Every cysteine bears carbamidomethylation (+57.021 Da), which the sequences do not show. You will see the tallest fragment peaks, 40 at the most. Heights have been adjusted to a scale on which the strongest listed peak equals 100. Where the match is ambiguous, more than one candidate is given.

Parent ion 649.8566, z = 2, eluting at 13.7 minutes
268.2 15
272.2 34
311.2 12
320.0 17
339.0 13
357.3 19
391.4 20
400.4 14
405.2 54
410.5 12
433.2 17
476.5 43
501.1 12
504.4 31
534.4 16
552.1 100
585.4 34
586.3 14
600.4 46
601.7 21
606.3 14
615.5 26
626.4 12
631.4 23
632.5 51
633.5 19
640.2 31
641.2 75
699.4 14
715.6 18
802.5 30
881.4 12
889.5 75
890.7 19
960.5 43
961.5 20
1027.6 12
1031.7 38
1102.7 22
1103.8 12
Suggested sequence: PVAAASSDSIKPR
Confidence: near certain, 99%
Elemental formula: C55H95N17O19 | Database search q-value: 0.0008 | Cleavage: one end was not made by the enzyme | Order not fixed by the main ion series: P1-V2, S9-I10, P12-R13
Matched peaks:
268.2 15 b3
272.2 34 y2
311.2 12 a4
320.0 17 ?
339.0 13 ?
357.3 19 ?
391.4 20 ?
400.4 14 y3
405.2 54 ?
410.5 12 ?
433.2 17 ?
476.5 43 ?
501.1 12 ?
504.4 31 ?
534.4 16 ?
552.1 100 y11^2
585.4 34 ?
586.3 14 ?
600.4 46 y5
601.7 21 ?
606.3 14 ?
615.5 26 ?
626.4 12 ?
631.4 23 ?
632.5 51 ?
633.5 19 ?
640.2 31 ?
641.2 75 prec-H2O^2
699.4 14 b8
715.6 18 y6
802.5 30 y7
881.4 12 b10-H2O
889.5 75 y8
890.7 19 y8 M+1
960.5 43 y9
961.5 20 y9 M+1
1027.6 12 b11
1031.7 38 y10
1102.7 22 y11
1103.8 12 y11 M+1

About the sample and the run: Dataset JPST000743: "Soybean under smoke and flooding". Sample details: organism: Glycine max. Cleaved with trypsin. The mass spectrometer was LTQ Orbitrap. MS2 resolution: low (0.5 m/z tolerance).